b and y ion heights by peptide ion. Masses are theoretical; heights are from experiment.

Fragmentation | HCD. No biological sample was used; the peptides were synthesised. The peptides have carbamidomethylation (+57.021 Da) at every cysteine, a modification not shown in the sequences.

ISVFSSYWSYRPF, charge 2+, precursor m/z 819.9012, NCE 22
201.123   24.1 b2
263.139   70.3 y2
300.192   17.9 b3
419.240   28.7 y3
582.303   18.9 y4
669.336   75.2 y5
688.835   34.1 b11++
719.843   17.7 y11++
763.359   19.6 y12++
855.415   96.5 y6
1018.478   66.4 y7
1105.510   93.0 y8
1192.542   81.2 y9
1339.611   100.0 y10
1376.663   57.7 b11

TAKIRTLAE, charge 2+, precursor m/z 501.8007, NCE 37
148.060   35.5 y1
173.092   18.2 b2
219.098   20.6 y2
285.690   2.5 b5++
301.187   1.8 b3
336.214   2.7 b6++
392.756   4.8 b7++
414.271   11.6 b4
415.758   25.8 y7++
428.274   3.6 b8++
451.277   8.4 y8++
570.372   4.8 b5
589.330   35.2 y5
671.420   5.2 b6
702.414   100.0 y6
784.504   9.9 b7
830.509   86.6 y7
855.541   9.2 b8
901.547   14.8 y8

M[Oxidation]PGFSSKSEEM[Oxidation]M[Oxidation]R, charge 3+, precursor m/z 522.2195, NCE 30
175.119   30.4 y1
245.095   29.8 b2
302.117   8.1 b3
469.190   19.8 y3
471.705   10.6 y7++
515.221   60.9 y8++
548.734   8.0 b10++
558.737   70.7 y9++
598.232   26.2 y4
632.271   32.1 y10++
660.782   100.0 y11++
709.308   98.6 y12++
727.275   18.0 y5
814.307   37.7 y6